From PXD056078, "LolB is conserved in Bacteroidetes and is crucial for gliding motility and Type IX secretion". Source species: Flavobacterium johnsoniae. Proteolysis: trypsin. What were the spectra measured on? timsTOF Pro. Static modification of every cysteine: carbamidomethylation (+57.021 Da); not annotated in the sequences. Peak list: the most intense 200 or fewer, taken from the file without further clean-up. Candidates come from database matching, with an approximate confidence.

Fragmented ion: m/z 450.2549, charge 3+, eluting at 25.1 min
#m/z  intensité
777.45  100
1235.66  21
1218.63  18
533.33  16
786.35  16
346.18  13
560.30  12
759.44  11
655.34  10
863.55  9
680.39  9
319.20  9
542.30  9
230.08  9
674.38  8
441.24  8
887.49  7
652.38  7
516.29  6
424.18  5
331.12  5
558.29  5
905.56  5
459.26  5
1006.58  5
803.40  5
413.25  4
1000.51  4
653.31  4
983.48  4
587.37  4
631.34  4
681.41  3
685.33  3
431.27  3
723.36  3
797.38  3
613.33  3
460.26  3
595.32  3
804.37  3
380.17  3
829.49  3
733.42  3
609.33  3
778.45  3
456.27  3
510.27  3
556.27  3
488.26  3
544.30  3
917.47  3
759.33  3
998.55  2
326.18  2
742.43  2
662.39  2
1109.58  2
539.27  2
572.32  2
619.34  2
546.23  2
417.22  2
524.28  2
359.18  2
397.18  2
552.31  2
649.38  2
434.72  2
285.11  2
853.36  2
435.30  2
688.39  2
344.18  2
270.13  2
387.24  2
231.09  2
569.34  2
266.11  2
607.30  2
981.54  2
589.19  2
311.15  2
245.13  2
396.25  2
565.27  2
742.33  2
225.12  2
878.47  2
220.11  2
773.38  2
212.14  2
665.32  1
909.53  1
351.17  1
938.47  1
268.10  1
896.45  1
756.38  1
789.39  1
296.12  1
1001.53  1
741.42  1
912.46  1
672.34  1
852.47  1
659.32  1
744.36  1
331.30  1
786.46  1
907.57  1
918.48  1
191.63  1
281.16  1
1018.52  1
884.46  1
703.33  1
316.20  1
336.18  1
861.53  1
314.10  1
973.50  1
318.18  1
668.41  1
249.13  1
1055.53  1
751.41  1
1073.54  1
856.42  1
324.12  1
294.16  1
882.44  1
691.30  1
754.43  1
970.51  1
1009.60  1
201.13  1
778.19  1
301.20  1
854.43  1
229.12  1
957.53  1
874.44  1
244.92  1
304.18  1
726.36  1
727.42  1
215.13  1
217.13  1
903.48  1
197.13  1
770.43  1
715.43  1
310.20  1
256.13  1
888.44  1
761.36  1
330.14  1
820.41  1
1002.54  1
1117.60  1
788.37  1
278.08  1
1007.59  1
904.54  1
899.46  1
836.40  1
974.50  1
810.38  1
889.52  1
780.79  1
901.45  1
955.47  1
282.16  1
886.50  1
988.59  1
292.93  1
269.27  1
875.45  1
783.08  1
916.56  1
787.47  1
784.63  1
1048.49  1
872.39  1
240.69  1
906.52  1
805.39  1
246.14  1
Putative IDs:
- IDNTKPFTLTAK: uncertain
- IDNTKPFTITAK: uncertain
Measured neutral mass: 1347.743 Da
Interpreted peaks for the leading candidate: 319.20 -> y3, 533.33 -> y5, 680.39 -> y6, 777.45 -> y7, 905.56 -> y8, 1006.58 -> y9, 1235.66 -> y11, 229.12 -> b2, 917.47 -> b8, 662.39 -> y6-H2O, 759.44 -> y7-H2O, 988.59 -> y9-H2O, 552.31 -> y10-NH3++, 1218.63 -> y11-NH3, 609.33 -> y11-H2O++, 326.18 -> b6-H2O++, 899.46 -> b8-H2O, 201.13 -> a2, 230.08 -> DN internal, 245.13 -> PF internal, 249.13 -> FT internal, 346.18 -> PFT internal, 631.34 -> PFTLTA internal, 246.14 -> PF internal 13C, 778.45 -> y7 13C, 918.48 -> b8 13C, 1007.59 -> y9 13C